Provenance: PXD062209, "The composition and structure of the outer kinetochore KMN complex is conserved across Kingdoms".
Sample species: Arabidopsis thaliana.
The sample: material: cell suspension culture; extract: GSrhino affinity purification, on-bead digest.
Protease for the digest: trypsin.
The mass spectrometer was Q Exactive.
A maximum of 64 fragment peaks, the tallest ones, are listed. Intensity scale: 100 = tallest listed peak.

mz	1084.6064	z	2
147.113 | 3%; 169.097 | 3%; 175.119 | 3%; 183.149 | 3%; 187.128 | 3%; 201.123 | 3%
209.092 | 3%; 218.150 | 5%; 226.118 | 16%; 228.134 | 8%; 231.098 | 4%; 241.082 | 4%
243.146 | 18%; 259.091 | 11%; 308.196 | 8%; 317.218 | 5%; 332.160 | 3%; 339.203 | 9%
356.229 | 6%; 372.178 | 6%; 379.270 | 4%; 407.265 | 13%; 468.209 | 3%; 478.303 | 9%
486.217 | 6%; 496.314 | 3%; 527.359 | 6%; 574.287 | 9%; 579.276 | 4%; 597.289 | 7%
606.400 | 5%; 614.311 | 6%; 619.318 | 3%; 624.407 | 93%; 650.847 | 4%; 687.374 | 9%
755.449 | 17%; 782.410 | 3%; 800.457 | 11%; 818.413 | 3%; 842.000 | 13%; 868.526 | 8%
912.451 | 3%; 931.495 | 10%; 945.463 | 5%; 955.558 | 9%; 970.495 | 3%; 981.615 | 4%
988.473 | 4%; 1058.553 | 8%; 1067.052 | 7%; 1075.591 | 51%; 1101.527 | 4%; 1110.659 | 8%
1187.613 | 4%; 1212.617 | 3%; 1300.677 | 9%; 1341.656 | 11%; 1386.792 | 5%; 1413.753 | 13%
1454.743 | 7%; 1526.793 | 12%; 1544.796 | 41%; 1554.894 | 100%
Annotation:
147.113,y1 +K
218.150,y2 +A
317.218,y3 +V
527.359,y5 +PL
624.407,y6 +P
755.449,y7 +M
868.526,y8 +L
981.615,y9 +I
1110.659,y10 +E
1386.792,y12 +YL
1554.894,y14 +PA
842.000,y15^2+ +K
955.558,y17^2+ +LN
259.091,b2 +EE
372.178,b3 +L
486.217,b4 +N
614.311,b5 +K
782.410,b7 +PA
945.463,b8 +Y
1058.553,b9 +L
1187.613,b10 +E
1300.677,b11 +I
650.847,b11^2+
1413.753,b12 +L
1544.796,b13 +M
201.123,y2-17
241.082,b2-18
468.209,b4-18
597.289,b5-17
1526.793,b13-18
231.098,a2
1075.591,precursor-18^2+
169.097,PA internal
228.134,LN internal
243.146,NK internal
308.196,PPL internal
332.160,PAY internal
356.229,LNK internal
407.265,PPLV internal
478.303,PPLVA internal
574.287,PAYLE internal
687.374,PAYLEI internal
Candidate: EELNKPAYLEILMPPLVAK (99%)
Modified residues: none
Formula: C101H166N22O28S
Monoisotopic mass: 2167.1963 Da
Error: +0.9 ppm
Intensity explained: 82%
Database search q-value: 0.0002
Residues the ladder does not order: P6-A7, P15-L16